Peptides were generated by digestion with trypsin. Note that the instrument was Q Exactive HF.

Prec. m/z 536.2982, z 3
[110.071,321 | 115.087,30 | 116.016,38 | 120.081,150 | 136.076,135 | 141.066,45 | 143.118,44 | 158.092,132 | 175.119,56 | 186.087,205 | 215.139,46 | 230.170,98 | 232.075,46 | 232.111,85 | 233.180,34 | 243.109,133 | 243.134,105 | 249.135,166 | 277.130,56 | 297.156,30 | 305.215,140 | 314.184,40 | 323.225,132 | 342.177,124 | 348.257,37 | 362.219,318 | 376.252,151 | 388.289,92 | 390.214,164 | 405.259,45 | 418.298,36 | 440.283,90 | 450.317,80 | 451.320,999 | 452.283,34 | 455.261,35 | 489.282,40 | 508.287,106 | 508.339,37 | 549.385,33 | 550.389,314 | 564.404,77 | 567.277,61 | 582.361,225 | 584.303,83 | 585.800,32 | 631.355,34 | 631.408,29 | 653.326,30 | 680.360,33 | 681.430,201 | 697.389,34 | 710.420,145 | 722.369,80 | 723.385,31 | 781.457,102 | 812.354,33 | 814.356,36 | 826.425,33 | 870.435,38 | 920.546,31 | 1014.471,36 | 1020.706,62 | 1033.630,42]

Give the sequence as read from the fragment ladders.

Precursor at m/z 536.2982 and 3+, hence neutral mass 1605.873 Da.

We read the y series from the C-terminus, starting from water plus a proton (19.018):
y1 451.320: +432.302 = K(+304.21)
y2 550.389: +99.069 = V
y3 710.420: +160.031 = C(+57.02)
y4 781.457: +71.037 = A
Delta (MH+ - last y): 825.42 = an unread stretch

Take a proton (1.007) as the start and read the b series from the N-terminus:
b2 186.087: +185.080 = maybe A + N, or G + Q; order not shown
b3 243.109: +57.022 = G
b4 342.177: +99.068 = V
b5 455.261: +113.084 = L/I
b6 584.303: +129.042 = E
b7 697.389: +113.086 = L/I
b8 826.425: +129.036 = E

Putting the steps together: [gap 185.080]GVLELEAC(cam)VK(tmtpro). This is not a full sequence. Each L may be isoleucine.

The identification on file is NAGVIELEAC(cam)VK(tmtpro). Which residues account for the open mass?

NA weighs 185.080, for the gap of 185.080.
Total: 1605.872 Da calculated, 1605.873 Da from the precursor.

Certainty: very high
Fragment annotation:
- a2, 158.092
- b2, 186.087
- b3, 243.109
- intact tag, 305.215
- a4, 314.184
- b4, 342.177
- y1, 451.320
- b5, 455.261
- y2, 550.389
- b6-NH3, 567.277
- b6, 584.303
- b7-NH3, 680.360
- b7, 697.389
- y3, 710.420
- y4, 781.457
- b8, 826.425